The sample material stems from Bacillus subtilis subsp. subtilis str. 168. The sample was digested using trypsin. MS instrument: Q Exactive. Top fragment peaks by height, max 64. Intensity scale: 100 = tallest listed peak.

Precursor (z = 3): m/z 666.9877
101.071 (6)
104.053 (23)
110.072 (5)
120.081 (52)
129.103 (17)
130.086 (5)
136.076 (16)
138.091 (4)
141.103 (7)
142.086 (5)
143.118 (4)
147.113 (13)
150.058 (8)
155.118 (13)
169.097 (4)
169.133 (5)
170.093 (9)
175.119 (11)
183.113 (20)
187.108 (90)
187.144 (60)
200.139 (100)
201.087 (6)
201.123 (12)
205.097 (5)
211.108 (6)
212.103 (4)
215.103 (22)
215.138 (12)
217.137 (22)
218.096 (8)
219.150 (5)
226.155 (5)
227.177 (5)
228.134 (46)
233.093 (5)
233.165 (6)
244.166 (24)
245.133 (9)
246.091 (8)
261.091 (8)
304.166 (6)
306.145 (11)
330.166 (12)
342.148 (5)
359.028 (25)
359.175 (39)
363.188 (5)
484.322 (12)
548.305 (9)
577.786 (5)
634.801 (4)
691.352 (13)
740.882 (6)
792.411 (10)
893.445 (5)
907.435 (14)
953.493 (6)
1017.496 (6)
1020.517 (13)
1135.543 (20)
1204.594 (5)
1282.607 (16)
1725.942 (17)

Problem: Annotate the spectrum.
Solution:
104.05 imm M
120.08 imm F
129.10 y1-H2O
130.09 y1-NH3
147.11 y1
200.14 a2
201.09 internal E(me)G
211.11 b2-NH3
217.14 internal LM-CO
218.10 internal NM-CO
228.13 b2
245.13 internal LM
246.09 internal NM
330.17 internal IDT
342.15 b3-NH3
359.18 b3
363.19 y3
548.31 y5
691.35 y6
792.41 y7
907.44 y8
1020.52 y9
1135.54 y10
1282.61 y11

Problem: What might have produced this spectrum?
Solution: NLMLNMFDIDTE(me)GKTDK (fairly confident, 90%)

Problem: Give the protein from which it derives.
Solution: Probable NADH-dependent butanol dehydrogenase 2 (yugK, O05240), residues 306 to 322.

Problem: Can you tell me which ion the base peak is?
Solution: That's a2 at m/z 200.139, in other words the first 2 residues (NL), charge 1+, minus CO.

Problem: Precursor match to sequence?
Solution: Error -1.3 ppm vs. calculated m/z 666.9885.